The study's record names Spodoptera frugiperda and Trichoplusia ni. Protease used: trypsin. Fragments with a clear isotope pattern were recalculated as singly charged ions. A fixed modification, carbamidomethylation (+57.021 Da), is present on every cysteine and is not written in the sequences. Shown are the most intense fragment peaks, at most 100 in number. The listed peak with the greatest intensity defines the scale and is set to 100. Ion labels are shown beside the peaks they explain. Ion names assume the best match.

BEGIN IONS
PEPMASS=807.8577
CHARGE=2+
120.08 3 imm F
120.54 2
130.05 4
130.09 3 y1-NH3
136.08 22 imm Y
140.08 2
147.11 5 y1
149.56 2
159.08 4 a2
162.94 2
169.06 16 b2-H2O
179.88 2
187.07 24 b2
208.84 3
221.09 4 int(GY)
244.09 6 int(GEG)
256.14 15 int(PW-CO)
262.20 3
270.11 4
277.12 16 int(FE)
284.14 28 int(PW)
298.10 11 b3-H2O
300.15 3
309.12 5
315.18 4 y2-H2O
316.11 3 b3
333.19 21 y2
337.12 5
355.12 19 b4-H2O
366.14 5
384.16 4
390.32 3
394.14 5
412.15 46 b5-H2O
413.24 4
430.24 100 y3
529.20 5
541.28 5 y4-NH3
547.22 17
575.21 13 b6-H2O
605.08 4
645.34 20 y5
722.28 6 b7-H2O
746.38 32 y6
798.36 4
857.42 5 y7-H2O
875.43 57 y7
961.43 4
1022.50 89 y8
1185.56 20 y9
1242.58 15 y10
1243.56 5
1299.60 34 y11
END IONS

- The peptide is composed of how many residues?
  It contains 14 residues.

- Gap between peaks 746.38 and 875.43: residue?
  The difference is 129.05, which corresponds to glutamate (E), residue mass 129.04.

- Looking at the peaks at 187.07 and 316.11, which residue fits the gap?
  That is a gap of 129.04, so it matches glutamate (E) (residue mass 129.04).

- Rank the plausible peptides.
  EGEGGYFETSQPWK
Assignment confidence: 99%
Could also be: n/a

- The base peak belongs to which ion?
  m/z: 430.24 | Ion: y3 | Description: the last 3 residues (PWK), charge 1+

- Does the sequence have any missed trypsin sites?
  Zero.

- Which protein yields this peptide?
  Uncharacterized protein LOC113495595 isoform X1 (LOC113495595, A0A7E5VPD6, Trichoplusia ni), residues 174 to 187.